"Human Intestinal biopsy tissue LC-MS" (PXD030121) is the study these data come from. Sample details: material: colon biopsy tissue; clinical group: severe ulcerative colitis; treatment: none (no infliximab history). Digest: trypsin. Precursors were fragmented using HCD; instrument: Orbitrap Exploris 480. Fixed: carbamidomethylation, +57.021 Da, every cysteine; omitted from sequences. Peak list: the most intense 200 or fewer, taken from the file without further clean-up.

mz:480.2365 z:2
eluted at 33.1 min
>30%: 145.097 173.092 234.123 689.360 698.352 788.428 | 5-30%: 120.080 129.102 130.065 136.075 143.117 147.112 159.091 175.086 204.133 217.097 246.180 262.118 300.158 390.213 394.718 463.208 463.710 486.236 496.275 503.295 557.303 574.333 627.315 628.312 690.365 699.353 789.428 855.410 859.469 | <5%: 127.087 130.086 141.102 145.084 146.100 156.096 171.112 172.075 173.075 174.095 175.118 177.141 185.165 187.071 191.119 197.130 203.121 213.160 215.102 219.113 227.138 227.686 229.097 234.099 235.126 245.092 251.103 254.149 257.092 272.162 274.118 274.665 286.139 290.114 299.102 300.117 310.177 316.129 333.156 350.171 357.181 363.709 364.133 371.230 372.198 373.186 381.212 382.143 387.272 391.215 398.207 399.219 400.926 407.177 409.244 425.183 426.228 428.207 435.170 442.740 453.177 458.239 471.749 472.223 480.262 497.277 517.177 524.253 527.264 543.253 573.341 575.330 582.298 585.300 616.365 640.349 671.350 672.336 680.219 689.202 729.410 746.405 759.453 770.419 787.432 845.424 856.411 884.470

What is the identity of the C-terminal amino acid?
The residue is lysine (K).

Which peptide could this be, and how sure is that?
NFAMSYVK - 99%

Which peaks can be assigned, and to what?
120.080 is immonium F, 129.102 is y(1)-H2O, 130.086 is y(1)-NH3, 136.075 is immonium Y, 147.112 is y(1), 234.123 is a(2), 235.126 is a(2) iso1, 245.092 is b(2)-NH3, 246.180 is y(2), 262.118 is b(2), 290.114 is internal-AMS, 316.129 is b(3)-NH3, 333.156 is b(3), 350.171 is internal-SYV, 364.133 is internal-MSY-H2O, 382.143 is internal-MSY, 409.244 is y(3), 453.177 is internal-AMSY, 496.275 is y(4), 497.277 is y(4) iso1, 627.315 is y(5), 698.352 is y(6), 699.353 is y(6) iso1, 845.424 is y(7)

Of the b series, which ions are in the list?
b2 and b3.

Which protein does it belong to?
Dedicator of cytokinesis protein 2 (DOCK2, Q92608), residues 526 to 533.

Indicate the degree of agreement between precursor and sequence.
Error in ppm: +0.2 (calculated m/z 480.2364).

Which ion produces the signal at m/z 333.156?
m/z: 333.156 | Ion: b(3) | Description: the first 3 residues (NFA), charge 1+